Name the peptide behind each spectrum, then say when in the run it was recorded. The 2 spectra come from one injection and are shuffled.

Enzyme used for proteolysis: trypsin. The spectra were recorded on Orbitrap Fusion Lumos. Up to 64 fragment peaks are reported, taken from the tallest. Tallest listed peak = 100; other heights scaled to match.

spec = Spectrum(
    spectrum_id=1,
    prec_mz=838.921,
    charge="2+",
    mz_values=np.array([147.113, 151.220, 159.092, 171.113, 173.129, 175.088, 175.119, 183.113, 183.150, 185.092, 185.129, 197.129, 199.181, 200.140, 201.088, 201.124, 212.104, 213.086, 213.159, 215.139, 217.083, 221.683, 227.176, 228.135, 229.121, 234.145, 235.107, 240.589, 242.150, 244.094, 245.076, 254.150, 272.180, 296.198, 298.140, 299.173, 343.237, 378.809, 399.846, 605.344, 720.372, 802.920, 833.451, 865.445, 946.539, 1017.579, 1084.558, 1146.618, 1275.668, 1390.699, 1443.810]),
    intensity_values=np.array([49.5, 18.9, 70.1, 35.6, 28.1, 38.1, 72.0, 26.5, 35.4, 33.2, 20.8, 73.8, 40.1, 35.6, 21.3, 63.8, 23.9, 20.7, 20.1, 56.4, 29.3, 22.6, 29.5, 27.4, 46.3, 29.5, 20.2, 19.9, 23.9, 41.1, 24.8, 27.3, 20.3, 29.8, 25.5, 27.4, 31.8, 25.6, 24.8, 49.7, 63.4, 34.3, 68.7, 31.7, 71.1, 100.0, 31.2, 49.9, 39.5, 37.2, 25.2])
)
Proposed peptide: GAGTDEEALIDILCTR (99%)
Annotated peaks:
y1 175.119
y5 605.344
y6 720.372
y7 833.451
y8 946.539
y9 1017.579
y10 1146.618
y11 1275.668
y12 1390.699
Retention time: 77.9 min

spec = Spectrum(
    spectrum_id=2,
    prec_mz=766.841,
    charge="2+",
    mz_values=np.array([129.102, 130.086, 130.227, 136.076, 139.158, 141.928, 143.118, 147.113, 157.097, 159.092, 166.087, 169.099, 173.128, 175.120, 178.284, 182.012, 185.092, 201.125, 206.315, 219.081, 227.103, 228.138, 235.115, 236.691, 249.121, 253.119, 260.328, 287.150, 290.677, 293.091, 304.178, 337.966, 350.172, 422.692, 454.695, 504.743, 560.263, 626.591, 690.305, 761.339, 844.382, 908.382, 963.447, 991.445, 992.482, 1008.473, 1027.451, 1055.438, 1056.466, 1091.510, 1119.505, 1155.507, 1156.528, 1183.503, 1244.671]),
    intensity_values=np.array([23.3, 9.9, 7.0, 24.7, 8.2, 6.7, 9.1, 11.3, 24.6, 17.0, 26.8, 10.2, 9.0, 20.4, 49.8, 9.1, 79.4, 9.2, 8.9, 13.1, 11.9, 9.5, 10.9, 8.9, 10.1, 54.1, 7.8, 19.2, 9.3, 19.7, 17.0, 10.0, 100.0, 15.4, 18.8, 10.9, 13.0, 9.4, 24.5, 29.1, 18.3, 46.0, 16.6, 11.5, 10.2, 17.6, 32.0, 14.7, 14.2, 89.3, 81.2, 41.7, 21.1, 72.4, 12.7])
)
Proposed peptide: FRC(cam)PEAM(ox)FQPSF (99%)
Annotated peaks:
y1 166.087
y2 253.119
y3 350.172
b2 304.178
b5 690.305
b6 761.339
b7 908.382
b7^2 454.695
b8 1055.438
b9 1183.503
b2-17 287.150
b7-64 844.382
b8-64 991.445
b9-64 1119.505
a8 1027.451
a9 1155.507
Retention time: 65.7 min